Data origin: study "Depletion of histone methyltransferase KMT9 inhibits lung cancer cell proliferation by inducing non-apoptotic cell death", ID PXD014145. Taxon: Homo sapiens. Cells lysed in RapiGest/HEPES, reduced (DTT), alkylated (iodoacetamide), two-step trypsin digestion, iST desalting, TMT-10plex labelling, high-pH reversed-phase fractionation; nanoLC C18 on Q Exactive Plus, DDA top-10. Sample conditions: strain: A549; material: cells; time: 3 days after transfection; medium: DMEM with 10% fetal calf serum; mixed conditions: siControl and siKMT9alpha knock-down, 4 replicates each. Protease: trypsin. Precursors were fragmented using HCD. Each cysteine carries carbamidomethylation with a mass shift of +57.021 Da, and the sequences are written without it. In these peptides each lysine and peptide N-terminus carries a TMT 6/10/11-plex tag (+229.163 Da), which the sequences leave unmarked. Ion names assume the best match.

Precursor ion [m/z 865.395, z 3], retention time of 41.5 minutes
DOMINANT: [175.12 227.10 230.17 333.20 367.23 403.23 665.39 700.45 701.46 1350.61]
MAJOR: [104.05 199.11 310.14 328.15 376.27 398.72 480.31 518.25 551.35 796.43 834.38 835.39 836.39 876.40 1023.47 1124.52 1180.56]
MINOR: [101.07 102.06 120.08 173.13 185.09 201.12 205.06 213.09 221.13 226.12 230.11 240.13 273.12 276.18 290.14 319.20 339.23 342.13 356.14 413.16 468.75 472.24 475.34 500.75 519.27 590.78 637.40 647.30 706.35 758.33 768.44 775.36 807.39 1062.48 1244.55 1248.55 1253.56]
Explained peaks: y1 = 175.12, y2 = 290.14, y3 = 403.23, y4 = 518.25, y5 = 647.30, y6 = 775.36, y7 = 876.40, y8 = 1023.47, y9 = 1124.52, y10 = 1253.56, y11 = 1350.61, b1 = 367.23, b2 = 480.31, b3 = 551.35, b3++ = 276.18, b4 = 665.39, b4++ = 333.20, b5 = 796.43, b5++ = 398.72, b6++ = 472.24, b7++ = 500.75, b9 = 1244.55, y2-NH3 = 273.12, y6-NH3 = 758.33, b9-CH4SO = 1180.56, a1 = 339.23, a4 = 637.40, a5 = 768.44, internal DP-CO = 185.09, internal PE-CO = 199.11, internal M(ox)G = 205.06, internal DP = 213.09, internal PE = 227.10, internal TQ = 230.11, internal PET-H2O = 310.14, internal PET = 328.15, internal EDP = 342.13, Imm-Q = 101.07, Imm-E = 102.06, Imm-M = 104.05, Imm-F = 120.08, whole tag = 230.17
Suggested sequence: HLANMM(ox)GEDPETFTQEDIDR
Certainty: secure
Other contenders: n/a
Mods: oxidation on M6
Taxon: Homo sapiens
Observed mass: 2593.163 Da
Residues the ladder does not order: E8-D9